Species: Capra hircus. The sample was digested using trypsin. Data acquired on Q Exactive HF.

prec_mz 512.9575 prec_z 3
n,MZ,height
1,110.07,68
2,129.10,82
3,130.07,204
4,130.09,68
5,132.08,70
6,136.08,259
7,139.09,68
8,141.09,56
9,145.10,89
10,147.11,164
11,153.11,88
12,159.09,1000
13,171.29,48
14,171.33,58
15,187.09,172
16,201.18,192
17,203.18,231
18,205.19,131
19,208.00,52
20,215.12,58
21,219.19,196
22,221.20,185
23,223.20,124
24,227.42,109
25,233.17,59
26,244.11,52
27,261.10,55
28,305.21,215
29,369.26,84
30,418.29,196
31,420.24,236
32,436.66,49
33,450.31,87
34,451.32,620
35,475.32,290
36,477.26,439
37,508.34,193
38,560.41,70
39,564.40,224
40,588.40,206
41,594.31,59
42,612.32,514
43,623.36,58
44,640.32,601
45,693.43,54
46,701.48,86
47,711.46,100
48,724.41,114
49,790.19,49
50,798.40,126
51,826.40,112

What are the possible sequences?
(+304.21)-DGYWFLK(+304.21)
Assignment confidence: 0.99
Close rivals: nothing close

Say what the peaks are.
451.32 y1; 564.40 y2; 711.46 y3; 420.24 b1; 477.26 b2; 640.32 b3; 826.40 b4; 612.32 a3; 798.40 a4; 136.08 immonium Y; 159.09 immonium W; 305.21 cleaved tag

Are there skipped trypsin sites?
Missed cleavages: none.

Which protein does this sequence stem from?
DLG associated protein 4 (DLGAP4, A0A452FN86), residues 803 to 809.

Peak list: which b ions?
b1, b2, b3 and b4.